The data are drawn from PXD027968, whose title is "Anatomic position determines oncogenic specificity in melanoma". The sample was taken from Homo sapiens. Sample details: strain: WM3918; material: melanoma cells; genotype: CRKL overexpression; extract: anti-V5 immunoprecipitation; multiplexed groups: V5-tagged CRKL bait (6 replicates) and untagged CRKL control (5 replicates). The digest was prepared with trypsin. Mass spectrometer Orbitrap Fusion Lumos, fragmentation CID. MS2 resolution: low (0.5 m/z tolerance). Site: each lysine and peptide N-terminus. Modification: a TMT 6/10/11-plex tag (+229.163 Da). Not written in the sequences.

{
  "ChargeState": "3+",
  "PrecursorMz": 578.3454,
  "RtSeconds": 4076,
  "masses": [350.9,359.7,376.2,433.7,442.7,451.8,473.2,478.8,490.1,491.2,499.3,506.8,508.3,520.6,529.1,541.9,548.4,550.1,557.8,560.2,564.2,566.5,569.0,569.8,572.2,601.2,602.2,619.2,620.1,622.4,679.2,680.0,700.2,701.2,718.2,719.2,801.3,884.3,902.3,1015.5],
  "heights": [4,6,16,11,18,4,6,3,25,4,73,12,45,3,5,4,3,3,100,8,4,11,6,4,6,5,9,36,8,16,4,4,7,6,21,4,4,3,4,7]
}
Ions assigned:
359.7: y4++
376.2: y1+
442.7: b7-H2O++
451.8: b7++
473.2: y2-NH3+
490.1: y2+
491.2: y2+ isotope
499.3: b8-H2O++
508.3: b8++
557.8: b9++
566.5: y8++
602.2: y3-NH3+
619.2: y3+
620.1: y3+ isotope
622.4: b10++
679.2: b11++
718.2: y4+
719.2: y4+ isotope
801.3: b6+
884.3: b7-H2O+
902.3: b7+
1015.5: b8+
Potential peptides:
* GVNTVTTLVENK - 0.99
Calculated mass: 1732.0136 Da
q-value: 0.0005
Cleavage: one end was not made by the enzyme